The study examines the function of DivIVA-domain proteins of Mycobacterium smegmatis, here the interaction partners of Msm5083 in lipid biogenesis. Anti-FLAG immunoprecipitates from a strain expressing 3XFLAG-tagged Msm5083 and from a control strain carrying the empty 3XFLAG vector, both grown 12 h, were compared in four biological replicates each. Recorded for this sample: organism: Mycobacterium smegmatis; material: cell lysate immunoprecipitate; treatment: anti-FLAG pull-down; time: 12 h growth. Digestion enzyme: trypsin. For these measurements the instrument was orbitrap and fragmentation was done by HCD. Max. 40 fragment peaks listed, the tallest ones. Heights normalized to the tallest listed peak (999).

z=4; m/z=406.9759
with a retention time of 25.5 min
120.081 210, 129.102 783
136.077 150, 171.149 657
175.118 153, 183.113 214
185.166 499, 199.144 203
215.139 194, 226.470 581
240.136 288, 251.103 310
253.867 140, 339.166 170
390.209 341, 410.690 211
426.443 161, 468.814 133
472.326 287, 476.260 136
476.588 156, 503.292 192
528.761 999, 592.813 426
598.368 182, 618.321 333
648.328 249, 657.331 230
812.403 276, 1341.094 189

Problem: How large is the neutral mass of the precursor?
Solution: Result 1623.874 Da; calc: (m/z − 1.00728) × 4.

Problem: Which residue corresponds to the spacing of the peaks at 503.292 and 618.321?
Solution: The gap comes to 115.029. The residue that fits is aspartate (D), residue mass 115.027.

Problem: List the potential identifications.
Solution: VVIEKPFGHDLGSAR (99%)

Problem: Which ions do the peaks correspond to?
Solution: 120.08 = imm(F); 171.15 = a2; 175.12 = y1; 199.14 = b2; 390.21 = y4; 476.26 = y13+++; 503.29 = y5; 528.76 = y10++; 592.81 = y11++; 618.32 = y6; 648.33 = y12-H2O++; 657.33 = y12++; 812.40 = y8

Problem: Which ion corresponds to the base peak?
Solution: The ion y10++ gives the peak at m/z 528.761; it corresponds to the last 10 residues (PFGHDLGSAR), charge 2+.

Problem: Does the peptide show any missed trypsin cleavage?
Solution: Zero.

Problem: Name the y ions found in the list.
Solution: y1, y4, y5, y6, y8, y10, y11, y12 and y13.

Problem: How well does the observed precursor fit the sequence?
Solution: Theoretical m/z 406.9756; mass error +0.7 ppm.